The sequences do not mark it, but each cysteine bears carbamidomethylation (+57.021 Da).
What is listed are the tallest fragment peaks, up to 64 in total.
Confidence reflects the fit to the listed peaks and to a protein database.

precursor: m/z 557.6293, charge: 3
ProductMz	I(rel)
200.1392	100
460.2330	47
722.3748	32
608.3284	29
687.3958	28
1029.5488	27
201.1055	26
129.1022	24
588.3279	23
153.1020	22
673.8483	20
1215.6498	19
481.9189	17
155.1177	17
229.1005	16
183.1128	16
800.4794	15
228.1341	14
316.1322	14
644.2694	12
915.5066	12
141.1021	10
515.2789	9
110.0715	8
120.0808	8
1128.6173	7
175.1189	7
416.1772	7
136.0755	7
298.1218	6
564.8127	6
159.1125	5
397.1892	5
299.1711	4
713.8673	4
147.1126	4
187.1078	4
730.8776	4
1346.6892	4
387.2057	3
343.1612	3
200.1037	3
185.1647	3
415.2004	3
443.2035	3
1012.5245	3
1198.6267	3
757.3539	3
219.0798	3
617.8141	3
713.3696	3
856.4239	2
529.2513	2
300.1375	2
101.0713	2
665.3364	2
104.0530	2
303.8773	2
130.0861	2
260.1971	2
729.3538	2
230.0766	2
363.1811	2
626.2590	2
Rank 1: NIPMSVNDIVKPGMR
Est. probability: 0.99
Competing matches: none
Modified residues: none | Molecular formula: C71H123N21O21S2 | Monoisotopic mass: 1669.8644 Da | Precursor mass error: +1.0 ppm | Bond coverage: 12 of 14 | From protein: DnaJ homolog subfamily B member 4 (DNAJB4, Q9UDY4)
Fragment ions: 175.1189 y1, 363.1811 y3, 460.2330 y4, 588.3279 y5, 687.3958 y6, 800.4794 y7, 915.5066 y8, 1029.5488 y9, 515.2789 y9++, 1128.6173 y10, 564.8127 y10++, 1215.6498 y11, 608.3284 y11++, 1346.6892 y12, 673.8483 y12++, 722.3748 y13++, 481.9189 y13+++, 228.1341 b2, 443.2035 y4-NH3, 1012.5245 y9-NH3, 1198.6267 y11-NH3, 665.3364 y12-NH3++, 713.3696 y13-H2O++, 713.8673 y13-NH3++, 200.1392 a2, 159.1125 int(SV-CO), 187.1078 int(SV), 201.1055 int(PM-CO), 219.0798 int(MS), 229.1005 int(PM), 230.0766 int(ND), 298.1218 int(PMS-H2O), 316.1322 int(PMS), 343.1612 int(NDI), 415.2004 int(PMSV), 416.1772 int(SVND), 644.2694 int(PMSVND), 104.0530 Imm-M

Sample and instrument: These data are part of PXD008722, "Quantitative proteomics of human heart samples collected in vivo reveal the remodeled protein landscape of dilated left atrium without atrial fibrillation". Sample from Homo sapiens. Recorded for this sample: material: right atrium biopsy; clinical group: mitral valve regurgitation; fraction: 5. Protease used: trypsin. Data were collected with HCD fragmentation on Q Exactive.